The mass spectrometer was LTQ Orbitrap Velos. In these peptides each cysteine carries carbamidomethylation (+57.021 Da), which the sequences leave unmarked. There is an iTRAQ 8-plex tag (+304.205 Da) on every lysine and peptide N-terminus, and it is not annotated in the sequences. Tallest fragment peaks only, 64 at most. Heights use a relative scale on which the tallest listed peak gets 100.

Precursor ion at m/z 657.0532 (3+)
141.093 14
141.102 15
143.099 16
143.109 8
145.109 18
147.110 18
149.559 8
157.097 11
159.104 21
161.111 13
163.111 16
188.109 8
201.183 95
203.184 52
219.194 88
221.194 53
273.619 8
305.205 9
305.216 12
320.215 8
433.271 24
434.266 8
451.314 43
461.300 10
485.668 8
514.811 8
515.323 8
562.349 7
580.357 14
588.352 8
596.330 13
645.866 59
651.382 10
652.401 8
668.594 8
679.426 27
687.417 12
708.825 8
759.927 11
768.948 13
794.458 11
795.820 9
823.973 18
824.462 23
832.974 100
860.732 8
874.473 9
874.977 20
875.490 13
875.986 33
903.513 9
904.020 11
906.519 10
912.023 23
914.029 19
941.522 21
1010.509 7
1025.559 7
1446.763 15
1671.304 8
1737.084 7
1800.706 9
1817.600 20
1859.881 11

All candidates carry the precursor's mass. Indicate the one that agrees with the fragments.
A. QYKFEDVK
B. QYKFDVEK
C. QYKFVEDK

Final answer: B, QYKFDVEK.

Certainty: firm
Fragment assignments:
305.22 → cleaved tag
433.27 → b1
451.31 → y1
514.81 → b3 2+
562.35 → y2-H2O
580.36 → y2
588.35 → b4 2+
596.33 → b2
645.87 → b5 2+
651.38 → p-NH3 3+
679.43 → y3
687.42 → y6 2+
759.93 → b7 2+
768.95 → y7 2+
794.46 → y4
941.52 → y5